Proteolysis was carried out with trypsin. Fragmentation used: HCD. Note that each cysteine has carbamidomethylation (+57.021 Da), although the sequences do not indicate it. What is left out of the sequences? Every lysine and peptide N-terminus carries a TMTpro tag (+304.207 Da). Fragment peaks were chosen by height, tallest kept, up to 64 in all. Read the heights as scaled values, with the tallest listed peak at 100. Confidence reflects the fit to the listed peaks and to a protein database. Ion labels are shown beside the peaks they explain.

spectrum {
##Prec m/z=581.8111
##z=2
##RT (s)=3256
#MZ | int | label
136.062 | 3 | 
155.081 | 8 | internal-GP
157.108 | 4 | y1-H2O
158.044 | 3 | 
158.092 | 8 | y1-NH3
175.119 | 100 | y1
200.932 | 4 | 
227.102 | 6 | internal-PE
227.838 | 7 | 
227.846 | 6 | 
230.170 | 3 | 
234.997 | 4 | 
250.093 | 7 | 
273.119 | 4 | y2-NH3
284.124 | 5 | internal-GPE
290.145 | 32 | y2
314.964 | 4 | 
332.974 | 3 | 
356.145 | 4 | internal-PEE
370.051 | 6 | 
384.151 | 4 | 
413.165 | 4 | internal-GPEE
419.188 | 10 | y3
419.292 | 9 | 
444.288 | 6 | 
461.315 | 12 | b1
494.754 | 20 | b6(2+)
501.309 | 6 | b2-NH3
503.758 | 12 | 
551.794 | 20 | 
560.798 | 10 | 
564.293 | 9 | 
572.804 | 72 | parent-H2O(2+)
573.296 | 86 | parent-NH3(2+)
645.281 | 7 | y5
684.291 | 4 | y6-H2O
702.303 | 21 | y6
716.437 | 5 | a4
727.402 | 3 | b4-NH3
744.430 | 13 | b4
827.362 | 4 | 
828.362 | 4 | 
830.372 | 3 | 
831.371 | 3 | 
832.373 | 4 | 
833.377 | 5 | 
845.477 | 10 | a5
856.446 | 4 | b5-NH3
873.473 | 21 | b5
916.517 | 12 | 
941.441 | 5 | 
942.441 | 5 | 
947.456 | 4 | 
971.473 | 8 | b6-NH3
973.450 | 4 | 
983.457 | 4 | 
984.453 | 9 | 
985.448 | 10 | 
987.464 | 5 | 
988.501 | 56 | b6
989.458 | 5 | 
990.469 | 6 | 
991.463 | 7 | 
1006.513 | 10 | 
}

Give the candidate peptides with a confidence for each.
{"RGPEEDR": "near certain"}

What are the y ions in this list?
y1, y2, y3, y5 and y6.